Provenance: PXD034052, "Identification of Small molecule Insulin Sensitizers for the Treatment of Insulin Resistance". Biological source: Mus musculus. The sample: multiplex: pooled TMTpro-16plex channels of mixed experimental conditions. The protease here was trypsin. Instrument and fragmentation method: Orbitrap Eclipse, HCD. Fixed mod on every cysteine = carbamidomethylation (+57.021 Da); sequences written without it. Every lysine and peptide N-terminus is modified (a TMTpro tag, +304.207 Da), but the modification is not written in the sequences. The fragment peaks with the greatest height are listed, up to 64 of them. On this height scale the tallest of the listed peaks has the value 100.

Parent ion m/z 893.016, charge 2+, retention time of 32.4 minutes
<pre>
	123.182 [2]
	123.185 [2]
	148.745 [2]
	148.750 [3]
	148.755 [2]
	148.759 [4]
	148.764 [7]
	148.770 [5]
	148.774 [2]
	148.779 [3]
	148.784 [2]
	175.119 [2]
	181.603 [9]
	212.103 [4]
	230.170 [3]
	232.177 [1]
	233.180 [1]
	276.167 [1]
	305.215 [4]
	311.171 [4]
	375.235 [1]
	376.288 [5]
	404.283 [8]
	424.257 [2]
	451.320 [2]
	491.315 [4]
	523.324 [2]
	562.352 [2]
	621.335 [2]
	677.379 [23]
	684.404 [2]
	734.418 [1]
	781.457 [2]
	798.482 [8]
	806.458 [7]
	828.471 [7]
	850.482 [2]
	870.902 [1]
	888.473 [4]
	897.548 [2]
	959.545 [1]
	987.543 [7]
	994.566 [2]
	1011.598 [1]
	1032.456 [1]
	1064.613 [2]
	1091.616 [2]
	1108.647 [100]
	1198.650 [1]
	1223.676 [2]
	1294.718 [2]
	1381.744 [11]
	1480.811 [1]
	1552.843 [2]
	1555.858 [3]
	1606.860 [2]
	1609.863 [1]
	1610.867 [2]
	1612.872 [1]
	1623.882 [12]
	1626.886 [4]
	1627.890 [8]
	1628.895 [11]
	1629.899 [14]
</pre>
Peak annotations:
175.12	y1
212.10	PN internal
276.17	y2
305.22	intact tag
311.17	PNV internal
375.24	y3
376.29	a1
404.28	b1
424.26	PNVI internal
491.32	b2
523.32	PNVIV internal
562.35	b3
621.34	PNVPNV internal
677.38	b4
684.40	y6-NH3
781.46	y7-NH3
798.48	y7
888.47	b6
897.55	y8
959.55	a7
987.54	b7
994.57	y9-NH3
1011.60	y9
1091.62	y10-NH3
1108.65	y10
1223.68	y11
1294.72	y12
1381.74	y13
Rank 1: VSADPNVPNVIVTR
How sure: 0.99
PTMs: only the fixed ones
Chemical formula: C72[13C]7H134N20[15N]2O24
Intensity explained: 61%
Cleavages seen: 10 of 13
Protein: Rho GDP-dissociation inhibitor 1 (Arhgdia, Q99PT1)
Protein positions: 61-74
Species: Mus musculus
Neutral mass: 1784.017 Da
Specificity: one end was not made by the enzyme